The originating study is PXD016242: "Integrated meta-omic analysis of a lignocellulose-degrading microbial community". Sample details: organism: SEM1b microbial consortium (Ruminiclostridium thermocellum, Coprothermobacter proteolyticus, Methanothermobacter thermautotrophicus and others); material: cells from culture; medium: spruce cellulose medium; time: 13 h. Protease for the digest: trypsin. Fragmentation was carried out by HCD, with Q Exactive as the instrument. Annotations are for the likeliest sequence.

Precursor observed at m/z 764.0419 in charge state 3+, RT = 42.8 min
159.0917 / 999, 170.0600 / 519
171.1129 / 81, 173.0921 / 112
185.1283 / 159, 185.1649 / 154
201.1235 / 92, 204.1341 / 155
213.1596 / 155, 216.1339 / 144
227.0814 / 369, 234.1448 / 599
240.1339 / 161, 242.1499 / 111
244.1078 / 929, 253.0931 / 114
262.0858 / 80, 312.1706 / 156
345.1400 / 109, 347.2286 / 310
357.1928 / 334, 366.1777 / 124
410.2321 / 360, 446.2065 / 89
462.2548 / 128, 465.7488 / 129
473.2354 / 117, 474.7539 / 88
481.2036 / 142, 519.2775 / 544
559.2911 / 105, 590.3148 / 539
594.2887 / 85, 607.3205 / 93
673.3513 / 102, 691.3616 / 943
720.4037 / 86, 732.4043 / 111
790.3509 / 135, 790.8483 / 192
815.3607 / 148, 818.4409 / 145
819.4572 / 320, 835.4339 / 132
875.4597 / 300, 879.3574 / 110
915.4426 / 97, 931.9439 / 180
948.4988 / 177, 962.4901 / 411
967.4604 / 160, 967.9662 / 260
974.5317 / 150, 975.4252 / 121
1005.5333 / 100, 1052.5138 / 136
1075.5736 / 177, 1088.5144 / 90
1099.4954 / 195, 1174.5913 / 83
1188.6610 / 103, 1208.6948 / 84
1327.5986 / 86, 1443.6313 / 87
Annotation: Imm-W at 159.0917, internal GL at 171.1129, internal TA at 173.0921, internal LA at 185.1283, internal IS at 201.1235, y2-H2O at 216.1339, y2 at 234.1448, internal GLA at 242.1499, b2 at 244.1078, internal HD at 253.0931, internal TAGD at 345.1400, y3 at 347.2286, b3 at 357.1928, internal LHD at 366.1777, y8++ at 410.2321, y4 at 462.2548, y9-H2O++ at 465.7488, y9++ at 474.7539, internal HDID at 481.2036, y5 at 519.2775, y6 at 590.3148, y7-H2O at 673.3513, y7 at 691.3616, y14++ at 790.3509, y14++ isotope at 790.8483, y8 at 819.4572, y17++ at 931.9439, y9 at 948.4988, y18++ at 967.4604, y18++ isotope at 967.9662, y20++ at 1052.5138, y10 at 1099.4954, y12 at 1327.5986
ID: WGLAGLLHDIDC[Trioxidation]EKTAGDISK - strong, 90%
Molecular formula: C98H156N26O35S | Monoisotopic mass: 2289.0947 Da | Matched intensity: 65% | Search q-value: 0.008 | Species: Acetivibrio thermocellus | Observed mass: 2289.104 Da